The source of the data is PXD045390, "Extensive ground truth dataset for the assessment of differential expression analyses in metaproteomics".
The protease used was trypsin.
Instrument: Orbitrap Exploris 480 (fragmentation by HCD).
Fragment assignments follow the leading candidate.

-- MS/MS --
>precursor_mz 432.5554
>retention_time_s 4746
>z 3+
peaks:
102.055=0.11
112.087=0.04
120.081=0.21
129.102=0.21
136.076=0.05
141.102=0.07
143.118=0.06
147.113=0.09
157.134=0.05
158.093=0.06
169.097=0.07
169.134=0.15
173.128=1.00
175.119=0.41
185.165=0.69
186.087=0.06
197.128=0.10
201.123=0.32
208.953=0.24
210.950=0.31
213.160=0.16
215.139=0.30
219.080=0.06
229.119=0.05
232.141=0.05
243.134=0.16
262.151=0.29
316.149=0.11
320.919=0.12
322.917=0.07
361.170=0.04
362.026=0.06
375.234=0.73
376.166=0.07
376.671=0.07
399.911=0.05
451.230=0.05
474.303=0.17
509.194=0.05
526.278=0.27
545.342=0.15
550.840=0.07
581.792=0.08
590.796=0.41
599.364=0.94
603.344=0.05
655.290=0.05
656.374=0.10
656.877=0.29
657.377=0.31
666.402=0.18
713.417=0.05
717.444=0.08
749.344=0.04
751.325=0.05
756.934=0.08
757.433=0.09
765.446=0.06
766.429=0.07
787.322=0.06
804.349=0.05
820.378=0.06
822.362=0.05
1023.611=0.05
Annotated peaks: y1+ (175.119); y2+ (262.151); y3+ (375.234); y4+ (474.303); y5+ (545.342); b2+ (243.134); b7+ (751.325); b8+ (822.362); y1-NH3+ (158.093); b8-H2O+ (804.349); a2+ (215.139); Imm-E (102.055); Imm-R-NH3 (112.087)
Hits:
1) IENALGEAVLSR and an aluminium ion in place of three protons (+23.958 Da), position not fixed by the fragments [90%]
Observed mass: 1294.644 Da